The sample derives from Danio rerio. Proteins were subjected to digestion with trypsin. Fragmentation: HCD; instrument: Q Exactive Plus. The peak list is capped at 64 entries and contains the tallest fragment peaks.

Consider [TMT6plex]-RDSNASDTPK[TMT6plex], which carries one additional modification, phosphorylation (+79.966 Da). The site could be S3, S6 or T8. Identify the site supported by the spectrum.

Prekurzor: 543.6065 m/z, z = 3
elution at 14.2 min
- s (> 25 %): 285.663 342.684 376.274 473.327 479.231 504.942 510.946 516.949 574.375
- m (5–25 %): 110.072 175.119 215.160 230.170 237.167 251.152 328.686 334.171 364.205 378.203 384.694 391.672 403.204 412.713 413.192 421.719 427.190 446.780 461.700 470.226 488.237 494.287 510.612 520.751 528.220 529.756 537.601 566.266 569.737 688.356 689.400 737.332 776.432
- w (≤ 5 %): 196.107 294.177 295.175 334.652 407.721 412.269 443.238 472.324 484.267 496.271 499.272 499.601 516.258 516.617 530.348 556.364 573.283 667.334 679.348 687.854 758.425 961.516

The location is S3: [TMT6plex]-RDS[Phospho]NASDTPK[TMT6plex]. S3 accounts for b4++ at 391.672, b5++ at 427.190 and y5 at 776.432, which S6 cannot do. A fit to b7++ at 528.220, y3 at 574.375 and y5 at 776.432 is obtained with S3 and not with T8.

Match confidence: very strong, 99%
Identified fragments: 230.170 = whole tag, 237.167 = y2++, 251.152 = b2++, 285.663 = b3-H3PO4++, 334.652 = b3++, 342.684 = b4-H3PO4++, 376.274 = y1, 378.203 = b5-H3PO4++, 391.672 = b4++, 421.719 = b6-H3PO4++, 427.190 = b5++, 461.700 = b6-H2O++, 473.327 = y2, 479.231 = b7-H3PO4++, 484.267 = b2-NH3, 510.946 = precursor-H3PO4+++, 528.220 = b7++, 529.756 = b8-H3PO4++, 537.601 = precursor-H2O+++, 556.364 = y3-H2O, 569.737 = b8-H2O++, 573.283 = y9-H3PO4++, 574.375 = y3, 689.400 = y4, 758.425 = y5-H2O, 776.432 = y5, 961.516 = y7